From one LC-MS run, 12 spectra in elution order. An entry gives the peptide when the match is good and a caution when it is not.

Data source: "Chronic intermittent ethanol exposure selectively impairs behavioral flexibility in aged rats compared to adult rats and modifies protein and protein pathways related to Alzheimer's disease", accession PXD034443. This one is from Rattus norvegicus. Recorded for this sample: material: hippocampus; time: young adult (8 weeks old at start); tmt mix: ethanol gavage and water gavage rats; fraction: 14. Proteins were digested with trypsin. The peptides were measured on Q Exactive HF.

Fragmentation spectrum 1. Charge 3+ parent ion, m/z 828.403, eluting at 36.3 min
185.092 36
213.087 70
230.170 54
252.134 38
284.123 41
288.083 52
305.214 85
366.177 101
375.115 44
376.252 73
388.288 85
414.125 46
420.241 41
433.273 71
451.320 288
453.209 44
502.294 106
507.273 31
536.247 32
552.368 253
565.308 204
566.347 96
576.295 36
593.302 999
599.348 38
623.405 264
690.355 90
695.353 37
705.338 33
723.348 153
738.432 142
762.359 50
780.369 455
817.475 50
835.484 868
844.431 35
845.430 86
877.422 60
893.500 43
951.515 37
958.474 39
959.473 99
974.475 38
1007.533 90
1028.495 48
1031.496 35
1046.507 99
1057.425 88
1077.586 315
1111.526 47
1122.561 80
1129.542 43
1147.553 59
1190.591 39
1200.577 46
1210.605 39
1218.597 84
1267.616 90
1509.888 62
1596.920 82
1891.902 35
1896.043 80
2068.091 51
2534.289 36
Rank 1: (tmtpro)-AGC(cam)PPGN(deam)STAGSNGDPDATK(tmtpro), good, 85% / (tmtpro)-AGC(cam)PPGNSTAGSN(deam)GDPDATK(tmtpro), speculative, 10%
The fragments leave the site open.
Mods: a TMTpro tag on the N-terminus, carbamidomethylation on C3, deamidation on N7 and a TMTpro tag on K20
Residues the ladder does not order: P5-G6, N7-N13, G14-D15
Peak annotations for the leading candidate: 185.092 int(DP-CO) | 213.087 int(DP) | 252.134 int(PPG) | 284.123 int(PDA) | 305.214 intact tag | 376.252 b_1 | 433.273 b_2 | 451.320 y_1 | 552.368 y_2 | 565.308 a_3 | 593.302 b_3 | 623.405 y_3 | 690.355 b_4 | 738.432 y_4 | 817.475 y_5-H2O | 835.484 y_5 | 844.431 b_6 | 1007.533 y_7 | 1190.591 y_9-H2O

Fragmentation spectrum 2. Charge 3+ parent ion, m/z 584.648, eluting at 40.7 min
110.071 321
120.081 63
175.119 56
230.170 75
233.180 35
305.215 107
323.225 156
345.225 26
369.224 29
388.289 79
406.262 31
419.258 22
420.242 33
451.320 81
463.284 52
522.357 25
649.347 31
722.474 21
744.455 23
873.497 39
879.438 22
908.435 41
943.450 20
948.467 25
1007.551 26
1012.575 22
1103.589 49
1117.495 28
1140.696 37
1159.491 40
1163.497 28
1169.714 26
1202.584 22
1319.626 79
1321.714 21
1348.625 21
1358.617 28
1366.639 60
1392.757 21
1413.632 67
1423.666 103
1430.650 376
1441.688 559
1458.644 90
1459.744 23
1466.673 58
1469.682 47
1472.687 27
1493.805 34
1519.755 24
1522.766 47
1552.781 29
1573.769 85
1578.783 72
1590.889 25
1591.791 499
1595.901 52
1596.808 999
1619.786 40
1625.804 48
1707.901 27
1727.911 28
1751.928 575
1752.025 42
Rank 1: (tmtpro)-NTETEESLAK(tmtpro) plus a sodium ion in place of a proton (+21.982 Da), site not determined, tentative, 40%
Peak annotations: 305.215 intact tag | 419.258 b_1 | 451.320 y_1 | 522.357 y_2 | 649.347 b_3 | 722.474 y_4 | 873.497 y_5 | 879.438 b_5 | 1103.589 y_7 | 1117.495 b_7 | 1751.928 prec

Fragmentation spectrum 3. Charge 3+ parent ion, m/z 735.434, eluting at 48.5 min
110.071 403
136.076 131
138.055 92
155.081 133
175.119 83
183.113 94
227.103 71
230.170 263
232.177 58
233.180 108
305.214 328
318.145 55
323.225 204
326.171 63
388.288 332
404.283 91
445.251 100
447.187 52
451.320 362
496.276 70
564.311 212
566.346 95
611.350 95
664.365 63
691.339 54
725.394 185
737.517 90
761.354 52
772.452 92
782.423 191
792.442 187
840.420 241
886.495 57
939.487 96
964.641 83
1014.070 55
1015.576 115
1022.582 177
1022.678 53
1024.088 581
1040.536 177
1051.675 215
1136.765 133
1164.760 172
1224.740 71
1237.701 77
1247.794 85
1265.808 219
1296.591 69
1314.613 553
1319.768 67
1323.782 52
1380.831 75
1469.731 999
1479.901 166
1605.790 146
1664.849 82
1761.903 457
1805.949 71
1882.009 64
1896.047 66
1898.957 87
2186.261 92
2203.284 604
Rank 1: (tmtpro)-K(tmtpro)INSITVDNC(cam)K(tmtpro), firm, 99%
Mods: a TMTpro tag on the N-terminus, a TMTpro tag on K1, carbamidomethylation on C10 and a TMTpro tag on K11
Species: Rattus norvegicus
Termini: one end was not made by the enzyme
Residues the ladder does not order: I2-N3
Peak annotations: 305.214 intact tag | 451.320 y_1 | 611.350 y_2 | 725.394 y_3 | 737.517 b_1 | 840.420 y_4 | 939.487 y_5 | 964.641 b_3 | 1040.536 y_6 | 1051.675 b_4 | 1136.765 a_5 | 1164.760 b_5 | 1247.794 b_6-H2O | 1265.808 b_6 | 1479.901 b_8

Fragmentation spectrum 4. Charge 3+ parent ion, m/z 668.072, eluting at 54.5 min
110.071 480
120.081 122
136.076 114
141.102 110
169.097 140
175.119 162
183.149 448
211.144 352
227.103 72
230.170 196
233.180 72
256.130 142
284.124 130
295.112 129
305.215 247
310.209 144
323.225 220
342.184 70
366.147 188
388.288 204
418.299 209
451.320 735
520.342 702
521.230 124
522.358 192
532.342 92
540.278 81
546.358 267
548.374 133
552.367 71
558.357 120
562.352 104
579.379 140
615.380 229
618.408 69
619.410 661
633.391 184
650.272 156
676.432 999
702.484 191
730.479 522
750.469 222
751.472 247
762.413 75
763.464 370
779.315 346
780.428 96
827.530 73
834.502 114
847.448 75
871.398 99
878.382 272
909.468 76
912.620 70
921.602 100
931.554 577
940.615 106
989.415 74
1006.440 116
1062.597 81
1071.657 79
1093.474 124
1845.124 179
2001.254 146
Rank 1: SK(tmtpro)PIPIMPASPQK(tmtpro), firm, 99%
Mods: a TMTpro tag on K2 and a TMTpro tag on K13
Species: Rattus norvegicus
Residues the ladder does not order: S1-K2, P3-I4
Peak annotations: 256.130 int(PAS) | 305.215 intact tag | 342.184 int(PIM) | 451.320 y_1 | 520.342 b_2 | 562.352 y_2-NH3 | 579.379 y_2 | 676.432 y_3 | 702.484 a_4 | 730.479 b_4 | 763.464 y_4 | 827.530 b_5 | 834.502 y_5 | 912.620 a_6 | 931.554 y_6 | 940.615 b_6 | 1062.597 y_7 | 1071.657 b_7

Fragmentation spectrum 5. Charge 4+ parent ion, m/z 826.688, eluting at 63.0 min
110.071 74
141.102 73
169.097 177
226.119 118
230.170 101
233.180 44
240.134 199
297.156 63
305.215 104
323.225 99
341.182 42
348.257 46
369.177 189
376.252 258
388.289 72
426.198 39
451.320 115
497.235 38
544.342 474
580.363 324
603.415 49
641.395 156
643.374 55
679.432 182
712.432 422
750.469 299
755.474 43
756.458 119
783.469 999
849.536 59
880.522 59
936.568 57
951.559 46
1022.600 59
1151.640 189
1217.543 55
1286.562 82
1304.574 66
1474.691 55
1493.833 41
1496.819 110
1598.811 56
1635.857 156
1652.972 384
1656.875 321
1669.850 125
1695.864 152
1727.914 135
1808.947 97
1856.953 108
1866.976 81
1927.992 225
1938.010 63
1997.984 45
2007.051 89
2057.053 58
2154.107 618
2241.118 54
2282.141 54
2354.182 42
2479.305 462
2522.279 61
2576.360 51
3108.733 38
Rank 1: (tmtpro)-APAPAAPAAEPQAEAPVASSEQSVAVK(tmtpro)E with a sodium ion in place of a proton (+21.982 Da); the site is not settled, good, 90%
Species: Rattus norvegicus
Peak annotations: 141.102 int(PA-CO) | 169.097 int(PA) | 226.119 int(PQ) | 240.134 int(APA) | 297.156 int(PQA) | 305.215 intact tag | 348.257 a_1 | 369.177 int(PAAE) | 376.252 b_1 | 426.198 int(AEPQ) | 497.235 int(PQAEA) | 544.342 b_3 | 580.363 y_2 | 603.415 int(AVK(tmtpro)) | 641.395 b_4 | 679.432 y_3 | 712.432 b_5 | 750.469 y_4 | 755.474 a_6 | 783.469 b_6 | 849.536 y_5 | 880.522 b_7 | 936.568 y_6 | 951.559 b_8 | 1022.600 b_9 | 1151.640 b_10 | 1656.875 y_13 | 1727.914 y_14 | 1856.953 y_15 | 1927.992 y_16 | 2282.141 y_19

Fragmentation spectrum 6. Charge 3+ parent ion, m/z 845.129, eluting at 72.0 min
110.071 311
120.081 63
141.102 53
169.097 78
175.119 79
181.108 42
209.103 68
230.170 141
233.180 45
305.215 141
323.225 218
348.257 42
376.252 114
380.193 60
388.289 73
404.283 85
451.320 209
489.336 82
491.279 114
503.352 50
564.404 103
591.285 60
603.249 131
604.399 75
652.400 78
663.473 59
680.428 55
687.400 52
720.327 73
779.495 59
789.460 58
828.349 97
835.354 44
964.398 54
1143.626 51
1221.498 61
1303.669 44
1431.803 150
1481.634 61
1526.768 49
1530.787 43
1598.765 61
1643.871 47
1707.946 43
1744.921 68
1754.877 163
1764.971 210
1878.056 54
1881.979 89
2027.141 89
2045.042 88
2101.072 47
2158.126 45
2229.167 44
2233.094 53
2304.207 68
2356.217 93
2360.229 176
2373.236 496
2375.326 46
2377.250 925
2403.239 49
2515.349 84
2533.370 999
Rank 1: (tmtpro)-AIYHTLNLC(cam)NIDVTQK(tmtpro) and a sodium ion in place of a proton (+21.982 Da), position not fixed by the fragments, good, 90%
Species: Rattus norvegicus
Peak annotations: 110.071 immonium H | 305.215 intact tag | 348.257 a_1 | 376.252 b_1 | 451.320 y_1 | 489.336 b_2 | 652.400 b_3 | 680.428 y_3 | 779.495 y_4 | 789.460 b_4 | 1143.626 y_7 | 1303.669 y_8 | 1530.787 y_10 | 1643.871 y_11 | 1744.921 y_12 | 1754.877 b_12 | 1881.979 y_13 | 2045.042 y_14 | 2158.126 y_15 | 2533.370 prec

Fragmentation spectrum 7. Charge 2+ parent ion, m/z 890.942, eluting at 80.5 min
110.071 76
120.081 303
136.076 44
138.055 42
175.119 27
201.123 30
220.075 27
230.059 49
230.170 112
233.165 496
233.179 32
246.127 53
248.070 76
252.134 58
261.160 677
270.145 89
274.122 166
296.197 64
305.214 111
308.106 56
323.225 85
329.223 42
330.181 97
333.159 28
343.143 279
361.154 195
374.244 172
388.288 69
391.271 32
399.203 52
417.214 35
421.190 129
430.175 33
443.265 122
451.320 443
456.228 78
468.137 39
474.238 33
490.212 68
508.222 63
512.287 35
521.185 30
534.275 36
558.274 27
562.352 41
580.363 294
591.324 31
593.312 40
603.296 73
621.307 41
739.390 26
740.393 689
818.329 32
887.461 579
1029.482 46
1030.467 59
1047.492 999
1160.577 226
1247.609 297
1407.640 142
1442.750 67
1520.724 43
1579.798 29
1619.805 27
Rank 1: LFLC(cam)SIC(cam)FC(cam)EK(tmtpro), firm, 99%
Mods: carbamidomethylation on C4, carbamidomethylation on C7, carbamidomethylation on C9 and a TMTpro tag on K11
Residues the ladder does not order: L1-F2
Peak annotations: 120.081 immonium F | 201.123 int(SI) | 220.075 int(C(cam)S-CO) | 230.059 int(C(cam)S-H2O) | 233.165 a_2 | 246.127 int(LC(cam)-CO) | 248.070 int(C(cam)S) | 261.160 b_2 | 274.122 int(LC(cam)) | 305.214 intact tag | 308.106 int(C(cam)F) | 343.143 int(LC(cam)S-H2O) | 361.154 int(LC(cam)S) | 374.244 b_3 | 421.190 int(FLC(cam)) | 451.320 y_1 | 468.137 int(C(cam)FC(cam)) | 474.238 int(LC(cam)SI) | 508.222 int(FLC(cam)S) | 521.185 int(C(cam)SIC(cam)) | 534.275 b_4 | 562.352 y_2-H2O | 580.363 y_2 | 593.312 a_5 | 603.296 b_5-H2O | 621.307 b_5 | 740.393 y_3 | 887.461 y_4 | 1029.482 y_5-H2O | 1030.467 y_5-NH3 | 1047.492 y_5 | 1160.577 y_6 | 1247.609 y_7 | 1407.640 y_8 | 1520.724 y_9

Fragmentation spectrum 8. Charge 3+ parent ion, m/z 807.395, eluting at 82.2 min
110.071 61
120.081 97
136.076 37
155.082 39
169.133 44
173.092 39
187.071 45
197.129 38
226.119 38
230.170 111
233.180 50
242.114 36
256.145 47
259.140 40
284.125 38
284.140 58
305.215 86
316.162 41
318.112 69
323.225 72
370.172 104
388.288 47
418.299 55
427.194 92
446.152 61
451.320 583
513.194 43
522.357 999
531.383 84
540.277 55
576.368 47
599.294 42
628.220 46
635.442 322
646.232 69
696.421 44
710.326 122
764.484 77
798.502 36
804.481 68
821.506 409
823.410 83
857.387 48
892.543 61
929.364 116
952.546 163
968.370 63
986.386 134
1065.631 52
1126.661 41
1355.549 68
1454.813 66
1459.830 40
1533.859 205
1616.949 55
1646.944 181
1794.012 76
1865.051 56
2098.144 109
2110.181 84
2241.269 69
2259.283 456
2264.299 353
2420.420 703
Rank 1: EATNDDPWGPSGQLMGEIAK(tmtpro), firm, 99%
Mods: a TMTpro tag on K20
Residues the ladder does not order: E1-D6, P7-W8, P10-Q13
Peak annotations: 155.082 int(GP) | 173.092 a_2 | 187.071 int(GE) | 242.114 int(GPS) | 256.145 int(PW-CO) | 284.125 b_3-H2O | 284.140 int(PW) | 305.215 intact tag | 318.112 int(MGE) | 370.172 int(PSGQ) | 446.152 int(TNDD) | 451.320 y_1 | 513.194 b_5-H2O | 522.357 y_2 | 628.220 b_6-H2O | 635.442 y_3 | 646.232 b_6 | 764.484 y_4 | 804.481 y_5-NH3 | 821.506 y_5 | 929.364 b_8 | 952.546 y_6 | 968.370 b_9-H2O | 986.386 b_9 | 1065.631 y_7 | 1355.549 b_13

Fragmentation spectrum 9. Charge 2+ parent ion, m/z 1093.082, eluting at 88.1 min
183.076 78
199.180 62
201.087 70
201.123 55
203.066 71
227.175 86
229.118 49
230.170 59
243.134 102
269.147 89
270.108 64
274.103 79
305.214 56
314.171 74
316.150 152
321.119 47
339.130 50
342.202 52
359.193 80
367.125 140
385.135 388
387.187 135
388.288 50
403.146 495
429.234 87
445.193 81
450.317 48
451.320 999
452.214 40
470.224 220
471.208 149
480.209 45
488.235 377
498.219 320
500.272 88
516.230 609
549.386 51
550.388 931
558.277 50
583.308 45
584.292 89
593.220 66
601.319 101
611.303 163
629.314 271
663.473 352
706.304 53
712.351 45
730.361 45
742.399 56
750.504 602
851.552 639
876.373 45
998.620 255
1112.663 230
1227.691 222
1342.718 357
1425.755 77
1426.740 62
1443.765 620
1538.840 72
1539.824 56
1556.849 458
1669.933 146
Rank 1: EASDIILTDDNFTSIVK(tmtpro), firm, 99%
Mods: a TMTpro tag on K17
Residues the ladder does not order: E1-A2, S3-D4
Peak annotations: 183.076 b_2-H2O | 199.180 int(II-CO) | 201.087 b_2 | 201.123 int(SI) | 203.066 int(SD) | 227.175 int(II) | 229.118 int(DI) | 270.108 b_3-H2O | 274.103 int(ASD) | 305.214 intact tag | 316.150 int(SDI) | 342.202 int(DII) | 385.135 b_4-H2O | 387.187 int(ASDI) | 403.146 b_4 | 429.234 int(SDII) | 445.193 int(LTDD) | 451.320 y_1 | 488.235 a_5 | 498.219 b_5-H2O | 516.230 b_5 | 550.388 y_2 | 601.319 a_6 | 611.303 b_6-H2O | 629.314 b_6 | 663.473 y_3 | 742.399 b_7 | 750.504 y_4 | 851.552 y_5 | 998.620 y_6 | 1112.663 y_7 | 1227.691 y_8 | 1342.718 y_9 | 1425.755 y_10-H2O | 1426.740 y_10-NH3 | 1443.765 y_10 | 1538.840 y_11-H2O | 1539.824 y_11-NH3 | 1556.849 y_11 | 1669.933 y_12

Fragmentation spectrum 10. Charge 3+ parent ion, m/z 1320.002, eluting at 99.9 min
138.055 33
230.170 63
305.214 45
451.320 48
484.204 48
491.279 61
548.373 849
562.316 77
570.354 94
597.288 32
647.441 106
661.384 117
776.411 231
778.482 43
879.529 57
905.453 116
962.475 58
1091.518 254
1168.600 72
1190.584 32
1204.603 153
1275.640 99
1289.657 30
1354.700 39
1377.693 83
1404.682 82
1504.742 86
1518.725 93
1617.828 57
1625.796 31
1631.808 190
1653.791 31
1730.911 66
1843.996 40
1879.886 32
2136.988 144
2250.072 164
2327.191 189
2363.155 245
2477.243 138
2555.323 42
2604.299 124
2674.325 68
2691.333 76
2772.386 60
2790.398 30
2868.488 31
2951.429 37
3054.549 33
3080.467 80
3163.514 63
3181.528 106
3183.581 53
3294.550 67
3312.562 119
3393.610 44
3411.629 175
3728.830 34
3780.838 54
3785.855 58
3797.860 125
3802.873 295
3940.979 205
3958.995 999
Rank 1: (tmtpro)-GEAVDEGEIAENLPEQEILIQSVC(cam)ETMVPK(tmtpro) plus a sodium ion in place of a proton (+21.982 Da), site not determined, good, 90%
Peak annotations: 305.214 intact tag | 451.320 y_1 | 491.279 b_2 | 548.373 y_2 | 562.316 b_3 | 647.441 y_3 | 661.384 b_4 | 776.411 b_5 | 778.482 y_4 | 879.529 y_5 | 905.453 b_6 | 962.475 b_7 | 1091.518 b_8 | 1168.600 y_7 | 1204.603 b_9 | 1275.640 b_10 | 1354.700 y_9 | 1377.693 y_21++ | 1404.682 b_11 | 1518.725 b_12 | 1631.808 b_13 | 1879.886 b_15 | 2136.988 b_17 | 2250.072 b_18 | 2327.191 y_17 | 2363.155 b_19 | 2604.299 b_21 | 2674.325 b_22-NH3 | 2691.333 b_22 | 2772.386 b_23-H2O | 2790.398 b_23 | 3163.514 b_26-NH3 | 3294.550 b_27-NH3 | 3393.610 b_28-NH3

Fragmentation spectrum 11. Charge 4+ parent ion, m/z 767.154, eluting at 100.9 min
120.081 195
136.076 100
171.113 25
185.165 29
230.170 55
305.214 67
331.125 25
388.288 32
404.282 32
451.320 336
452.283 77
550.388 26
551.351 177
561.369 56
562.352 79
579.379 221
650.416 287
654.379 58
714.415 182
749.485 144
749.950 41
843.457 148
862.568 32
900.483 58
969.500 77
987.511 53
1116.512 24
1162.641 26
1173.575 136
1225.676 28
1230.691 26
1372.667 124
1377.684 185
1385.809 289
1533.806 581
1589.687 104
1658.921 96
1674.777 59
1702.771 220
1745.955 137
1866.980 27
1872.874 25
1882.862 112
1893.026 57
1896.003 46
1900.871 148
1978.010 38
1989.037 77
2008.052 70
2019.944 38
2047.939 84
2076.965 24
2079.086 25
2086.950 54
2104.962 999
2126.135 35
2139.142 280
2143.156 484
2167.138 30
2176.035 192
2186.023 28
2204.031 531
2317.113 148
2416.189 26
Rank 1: no confident match

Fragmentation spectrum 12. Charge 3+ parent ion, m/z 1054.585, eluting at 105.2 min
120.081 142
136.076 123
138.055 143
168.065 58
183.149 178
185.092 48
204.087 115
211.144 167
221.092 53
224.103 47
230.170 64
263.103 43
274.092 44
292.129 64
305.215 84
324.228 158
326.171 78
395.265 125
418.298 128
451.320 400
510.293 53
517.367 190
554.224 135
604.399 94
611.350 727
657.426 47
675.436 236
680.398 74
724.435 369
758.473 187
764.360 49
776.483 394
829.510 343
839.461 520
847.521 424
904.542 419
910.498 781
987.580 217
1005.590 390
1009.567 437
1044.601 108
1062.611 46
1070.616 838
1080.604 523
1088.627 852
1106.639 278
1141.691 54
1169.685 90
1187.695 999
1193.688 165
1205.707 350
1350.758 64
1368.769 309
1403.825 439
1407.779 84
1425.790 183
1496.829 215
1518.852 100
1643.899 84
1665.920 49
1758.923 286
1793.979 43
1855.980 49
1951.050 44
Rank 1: (tmtpro)-LVSATAGTTVYGAFDPLLAVADIC(cam)K(tmtpro), firm, 99%
Mods: a TMTpro tag on the N-terminus, carbamidomethylation on C24 and a TMTpro tag on K25
Species: Rattus norvegicus
Termini: one end was not made by the enzyme
Residues the ladder does not order: none
Peak annotations: 120.081 immonium F | 136.076 immonium Y | 183.149 int(PL-CO) | 211.144 int(PL) | 221.092 int(YG) | 263.103 int(FD) | 292.129 int(YGA) | 305.215 intact tag | 324.228 int(PLL) | 326.171 int(DPL) | 395.265 int(PLLA) | 418.298 b_1 | 451.320 y_1 | 517.367 b_2 | 604.399 b_3 | 611.350 y_2 | 657.426 b_4-H2O | 675.436 b_4 | 724.435 y_3 | 758.473 b_5-H2O | 776.483 b_5 | 829.510 b_6-H2O | 839.461 y_4 | 847.521 b_6 | 904.542 b_7 | 910.498 y_5 | 987.580 b_8-H2O | 1005.590 b_8 | 1009.567 y_6 | 1080.604 y_7 | 1088.627 b_9-H2O | 1106.639 b_9 | 1187.695 b_10-H2O | 1193.688 y_8 | 1205.707 b_10 | 1350.758 b_11-H2O | 1368.769 b_11 | 1403.825 y_10 | 1407.779 b_12-H2O | 1425.790 b_12 | 1496.829 b_13 | 1518.852 y_11 | 1643.899 b_14 | 1665.920 y_12 | 1758.923 b_15 | 1793.979 y_14 | 1855.980 b_16 | 1951.050 b_17-H2O